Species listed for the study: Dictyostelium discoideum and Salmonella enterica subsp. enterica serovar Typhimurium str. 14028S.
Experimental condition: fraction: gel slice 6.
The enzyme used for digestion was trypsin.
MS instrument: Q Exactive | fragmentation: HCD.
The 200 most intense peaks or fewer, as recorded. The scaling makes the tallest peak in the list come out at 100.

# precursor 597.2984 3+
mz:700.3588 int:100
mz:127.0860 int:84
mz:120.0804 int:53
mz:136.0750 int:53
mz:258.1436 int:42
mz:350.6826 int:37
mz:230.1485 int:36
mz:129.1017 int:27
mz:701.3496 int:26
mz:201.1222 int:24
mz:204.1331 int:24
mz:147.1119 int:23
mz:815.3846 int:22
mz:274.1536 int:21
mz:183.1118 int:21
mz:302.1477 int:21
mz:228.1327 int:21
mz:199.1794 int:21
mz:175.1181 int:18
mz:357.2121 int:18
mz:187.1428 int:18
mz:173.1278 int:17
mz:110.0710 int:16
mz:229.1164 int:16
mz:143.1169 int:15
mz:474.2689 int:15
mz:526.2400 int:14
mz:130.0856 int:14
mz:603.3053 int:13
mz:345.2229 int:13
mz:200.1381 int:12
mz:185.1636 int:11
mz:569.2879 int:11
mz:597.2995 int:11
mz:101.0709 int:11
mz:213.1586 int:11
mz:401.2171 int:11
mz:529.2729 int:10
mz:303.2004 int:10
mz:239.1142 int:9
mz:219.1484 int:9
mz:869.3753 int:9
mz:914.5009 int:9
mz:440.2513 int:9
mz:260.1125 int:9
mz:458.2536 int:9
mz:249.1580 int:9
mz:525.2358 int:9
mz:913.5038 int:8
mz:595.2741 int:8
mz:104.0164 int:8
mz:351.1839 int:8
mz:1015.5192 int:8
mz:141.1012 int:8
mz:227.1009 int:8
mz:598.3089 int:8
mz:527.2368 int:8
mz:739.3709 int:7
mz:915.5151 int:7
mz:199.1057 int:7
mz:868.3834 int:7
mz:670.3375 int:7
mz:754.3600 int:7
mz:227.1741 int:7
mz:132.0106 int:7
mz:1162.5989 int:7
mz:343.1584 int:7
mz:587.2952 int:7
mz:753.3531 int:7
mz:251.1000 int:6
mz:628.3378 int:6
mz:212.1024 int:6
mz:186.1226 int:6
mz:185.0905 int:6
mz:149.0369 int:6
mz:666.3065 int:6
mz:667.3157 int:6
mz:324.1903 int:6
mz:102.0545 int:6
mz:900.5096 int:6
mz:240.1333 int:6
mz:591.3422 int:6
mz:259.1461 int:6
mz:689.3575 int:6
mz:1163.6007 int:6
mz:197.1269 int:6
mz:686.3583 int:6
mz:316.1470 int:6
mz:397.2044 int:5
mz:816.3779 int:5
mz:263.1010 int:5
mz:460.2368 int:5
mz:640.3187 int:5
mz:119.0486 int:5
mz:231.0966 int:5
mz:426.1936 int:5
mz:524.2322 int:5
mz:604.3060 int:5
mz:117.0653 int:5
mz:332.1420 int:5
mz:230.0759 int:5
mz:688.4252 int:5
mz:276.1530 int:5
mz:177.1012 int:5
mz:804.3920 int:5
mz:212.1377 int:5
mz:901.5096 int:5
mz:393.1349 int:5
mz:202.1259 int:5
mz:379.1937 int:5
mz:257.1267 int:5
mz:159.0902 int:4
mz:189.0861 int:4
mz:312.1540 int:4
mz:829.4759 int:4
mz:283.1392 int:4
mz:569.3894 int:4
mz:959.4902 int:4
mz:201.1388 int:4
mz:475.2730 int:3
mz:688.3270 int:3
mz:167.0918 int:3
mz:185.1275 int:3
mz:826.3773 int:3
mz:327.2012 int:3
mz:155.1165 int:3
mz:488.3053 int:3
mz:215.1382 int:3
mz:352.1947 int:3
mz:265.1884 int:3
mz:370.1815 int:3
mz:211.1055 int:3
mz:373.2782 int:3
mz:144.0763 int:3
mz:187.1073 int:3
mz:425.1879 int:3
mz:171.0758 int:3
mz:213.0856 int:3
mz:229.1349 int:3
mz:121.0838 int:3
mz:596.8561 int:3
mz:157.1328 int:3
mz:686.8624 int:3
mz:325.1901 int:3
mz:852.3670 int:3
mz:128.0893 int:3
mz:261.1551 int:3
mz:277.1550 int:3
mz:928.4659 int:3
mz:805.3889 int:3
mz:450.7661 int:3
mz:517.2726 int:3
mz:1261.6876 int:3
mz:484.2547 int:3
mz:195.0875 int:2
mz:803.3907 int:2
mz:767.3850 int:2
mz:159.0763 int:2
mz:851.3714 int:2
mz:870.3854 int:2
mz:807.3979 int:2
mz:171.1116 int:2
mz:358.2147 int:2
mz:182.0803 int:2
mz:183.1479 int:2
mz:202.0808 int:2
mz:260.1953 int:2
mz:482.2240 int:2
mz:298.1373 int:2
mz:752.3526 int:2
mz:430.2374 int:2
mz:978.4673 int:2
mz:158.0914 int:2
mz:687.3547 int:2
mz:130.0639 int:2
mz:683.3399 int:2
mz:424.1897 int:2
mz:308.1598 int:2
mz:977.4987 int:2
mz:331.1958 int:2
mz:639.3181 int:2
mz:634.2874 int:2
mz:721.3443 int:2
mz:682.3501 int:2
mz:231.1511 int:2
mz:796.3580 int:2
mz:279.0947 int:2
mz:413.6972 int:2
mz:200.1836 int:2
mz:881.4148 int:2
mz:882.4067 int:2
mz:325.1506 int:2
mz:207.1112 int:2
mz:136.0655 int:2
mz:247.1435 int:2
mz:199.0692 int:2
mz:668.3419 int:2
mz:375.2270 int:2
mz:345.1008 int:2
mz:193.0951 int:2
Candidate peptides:
1. (cam)-SLVTETSSLDPEEGIR - 70%
Precursor neutral mass: 1788.873 Da
Fragment ions: y1 = 175.1181 | y3 = 345.2229 | y4 = 474.2689 | y5 = 603.3053 | y6 = 700.3588 | y6²⁺ = 350.6826 | y7 = 815.3846 | y8 = 928.4659 | b2 = 258.1436 | b3 = 357.2121 | b4 = 458.2536 | b5 = 587.2952 | y1-NH3 = 158.0914 | y6-H2O = 682.3501 | y6-NH3 = 683.3399 | b2-H2O = 240.1333 | b4-H2O = 440.2513 | b5-H2O = 569.2879 | b6-H2O = 670.3375 | a1 = 117.0653 | a2 = 230.1485 | precursor³⁺ = 597.2995 | internal SLD-H2O = 298.1373 | internal SLD = 316.1470 | internal TET = 332.1420 | immonium E = 102.0545 | a2 isotope = 231.1511 | b2 isotope = 259.1461 | y6²⁺ isotope = 351.1839 | b3 isotope = 358.2147 | y4 isotope = 475.2730 | y5 isotope = 604.3060